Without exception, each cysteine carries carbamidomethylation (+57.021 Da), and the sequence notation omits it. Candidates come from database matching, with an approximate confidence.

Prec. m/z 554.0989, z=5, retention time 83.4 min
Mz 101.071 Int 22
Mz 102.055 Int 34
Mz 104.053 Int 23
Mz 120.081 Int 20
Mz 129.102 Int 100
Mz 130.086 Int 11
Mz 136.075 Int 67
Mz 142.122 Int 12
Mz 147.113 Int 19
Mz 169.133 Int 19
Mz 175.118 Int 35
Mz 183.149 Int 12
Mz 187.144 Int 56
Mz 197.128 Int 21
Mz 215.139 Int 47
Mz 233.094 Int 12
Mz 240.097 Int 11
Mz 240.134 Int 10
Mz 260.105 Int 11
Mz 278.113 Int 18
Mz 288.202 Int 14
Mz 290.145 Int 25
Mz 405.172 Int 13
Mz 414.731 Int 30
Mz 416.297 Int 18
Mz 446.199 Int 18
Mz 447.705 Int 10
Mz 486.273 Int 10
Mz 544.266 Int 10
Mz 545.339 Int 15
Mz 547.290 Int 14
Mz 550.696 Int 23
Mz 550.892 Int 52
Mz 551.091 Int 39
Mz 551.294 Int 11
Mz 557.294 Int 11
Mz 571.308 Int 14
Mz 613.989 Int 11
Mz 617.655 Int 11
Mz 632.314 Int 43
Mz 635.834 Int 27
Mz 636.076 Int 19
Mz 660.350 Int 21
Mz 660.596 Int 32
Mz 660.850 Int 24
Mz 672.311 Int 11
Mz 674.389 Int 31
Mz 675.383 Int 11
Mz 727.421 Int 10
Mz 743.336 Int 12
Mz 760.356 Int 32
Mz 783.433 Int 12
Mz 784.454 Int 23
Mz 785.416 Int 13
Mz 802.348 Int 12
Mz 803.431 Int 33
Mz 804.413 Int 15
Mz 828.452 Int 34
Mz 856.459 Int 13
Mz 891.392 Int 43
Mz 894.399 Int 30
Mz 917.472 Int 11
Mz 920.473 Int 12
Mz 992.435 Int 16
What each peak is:
| m/z | ion |
|---|---|
| 175.118 | y1+ +R |
| 288.202 | y2+ +I |
| 416.297 | y3+ +K |
| 545.339 | y4+ +E |
| 803.431 | y6+ +EE |
| 920.473 | y16++ |
| 613.989 | y16+++ |
| 617.655 | b17+++ |
| 785.416 | y6-H2O+ |
| 917.472 | b17-NH3++ |
| 550.696 | parent-NH3^5 |
| 101.071 | immonium Q |
| 102.055 | immonium E |
| 550.892 | parent-NH3^5 13C |
| 551.091 | parent-NH3^5 13C2 |
| 551.294 | parent-NH3^5 13C3 |
Likeliest peptide: KVAEKEELEQGSRPAPTLEEEKIR
Estimated confidence: 0.90
Could also be: none
Elemental formula: C118H200N34O42; Calculated monoisotopic mass: 2765.4559 Da; Precursor mass error: +0.8 ppm; Bonds covered: 7 of 23; Protein: SH2 domain-containing protein 4A (SH2D4A, Q9H788); Protein positions: 148-171; Observed mass: 2765.458 Da; Residues whose order the peaks leave open: K1-L8, E9-T17

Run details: Origin (species): Homo sapiens. Digest: trypsin. Fragmentation used: HCD.